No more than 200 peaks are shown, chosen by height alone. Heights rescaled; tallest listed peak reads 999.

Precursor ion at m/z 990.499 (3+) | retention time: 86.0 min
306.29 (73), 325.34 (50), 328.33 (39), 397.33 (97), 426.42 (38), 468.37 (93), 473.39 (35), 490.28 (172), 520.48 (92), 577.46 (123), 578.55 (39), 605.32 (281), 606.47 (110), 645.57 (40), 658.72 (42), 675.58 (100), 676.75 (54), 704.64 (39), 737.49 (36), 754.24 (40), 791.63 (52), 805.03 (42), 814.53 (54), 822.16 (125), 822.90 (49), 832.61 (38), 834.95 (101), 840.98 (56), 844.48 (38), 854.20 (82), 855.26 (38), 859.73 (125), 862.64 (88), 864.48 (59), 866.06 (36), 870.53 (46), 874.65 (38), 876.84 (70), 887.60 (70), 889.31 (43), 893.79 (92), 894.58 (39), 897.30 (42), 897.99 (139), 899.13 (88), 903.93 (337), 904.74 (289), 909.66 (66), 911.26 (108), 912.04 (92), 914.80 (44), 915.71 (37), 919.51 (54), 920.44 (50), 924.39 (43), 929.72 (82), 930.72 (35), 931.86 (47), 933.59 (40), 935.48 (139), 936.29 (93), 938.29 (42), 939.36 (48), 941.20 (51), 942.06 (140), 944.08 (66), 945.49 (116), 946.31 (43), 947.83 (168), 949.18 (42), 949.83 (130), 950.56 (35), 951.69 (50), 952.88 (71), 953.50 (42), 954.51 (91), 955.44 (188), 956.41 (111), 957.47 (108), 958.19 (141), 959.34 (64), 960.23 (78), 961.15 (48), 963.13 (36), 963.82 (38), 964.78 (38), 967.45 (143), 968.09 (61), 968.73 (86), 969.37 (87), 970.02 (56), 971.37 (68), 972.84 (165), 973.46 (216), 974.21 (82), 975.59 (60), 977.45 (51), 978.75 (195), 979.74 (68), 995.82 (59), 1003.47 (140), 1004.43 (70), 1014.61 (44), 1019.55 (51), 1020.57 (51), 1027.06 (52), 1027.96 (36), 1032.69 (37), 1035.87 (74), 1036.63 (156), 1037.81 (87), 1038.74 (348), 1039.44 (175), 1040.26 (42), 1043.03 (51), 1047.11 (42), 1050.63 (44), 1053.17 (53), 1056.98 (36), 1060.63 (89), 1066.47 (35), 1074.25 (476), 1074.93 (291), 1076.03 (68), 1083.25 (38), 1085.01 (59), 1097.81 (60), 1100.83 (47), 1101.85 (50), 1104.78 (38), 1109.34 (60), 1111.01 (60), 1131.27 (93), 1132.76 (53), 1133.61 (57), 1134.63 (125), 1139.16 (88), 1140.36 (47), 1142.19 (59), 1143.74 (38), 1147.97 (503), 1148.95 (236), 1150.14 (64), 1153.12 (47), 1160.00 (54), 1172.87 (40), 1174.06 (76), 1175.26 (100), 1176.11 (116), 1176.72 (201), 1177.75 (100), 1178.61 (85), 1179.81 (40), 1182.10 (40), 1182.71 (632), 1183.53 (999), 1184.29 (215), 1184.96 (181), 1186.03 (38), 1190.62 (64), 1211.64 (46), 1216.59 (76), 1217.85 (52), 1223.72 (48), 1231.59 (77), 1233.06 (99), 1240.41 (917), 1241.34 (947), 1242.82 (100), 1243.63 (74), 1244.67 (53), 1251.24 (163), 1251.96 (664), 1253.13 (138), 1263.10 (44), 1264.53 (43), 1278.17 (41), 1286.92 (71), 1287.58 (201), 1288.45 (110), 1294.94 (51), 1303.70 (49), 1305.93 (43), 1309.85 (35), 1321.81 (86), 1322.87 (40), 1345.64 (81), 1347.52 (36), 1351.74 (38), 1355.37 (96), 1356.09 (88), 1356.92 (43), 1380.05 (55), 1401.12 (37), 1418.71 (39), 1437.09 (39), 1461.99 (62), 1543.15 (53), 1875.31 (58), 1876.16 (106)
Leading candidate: VC(+57.02)HAHPTLSEAFREAN(+0.98)LAAAFGKPINF (45%) / VC(+57.02)HAHPTLSEAFREANLAAAFGKPINF via the M+1 peak (20%) / anything else (35%)
Measured neutral mass: 2968.475 Da
Fragment matches for the leading candidate: y22^2 (1183.53); b23^2 (1240.41); y23^2 (1251.96); b21^2 (1147.97); b20^2 (1074.25); b19^2 (1038.74); b5 (605.32); y24^2 (1287.58); b22^2 (1176.72); y4 (490.28); b9 or b18^2 (1003.47); y21^2 (1134.63); b5 13C (606.47); y23^3 (834.95); y6 (675.58); y23-18^2 (1242.82); b3 (397.33); b4 (468.37); b21-18^2 (1139.16); y25^2 (1356.09); b15^2 (854.20); b25^2 (1345.64); y6 13C (676.75)

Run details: The analysed material came from Mus musculus. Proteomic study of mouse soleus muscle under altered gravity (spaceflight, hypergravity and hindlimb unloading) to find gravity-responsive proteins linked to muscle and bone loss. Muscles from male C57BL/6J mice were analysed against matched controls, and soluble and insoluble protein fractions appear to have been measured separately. Digestion of the proteins employed trypsin. These are CID spectra acquired on LTQ Orbitrap Elite. MS2 resolution: low (0.5 m/z tolerance).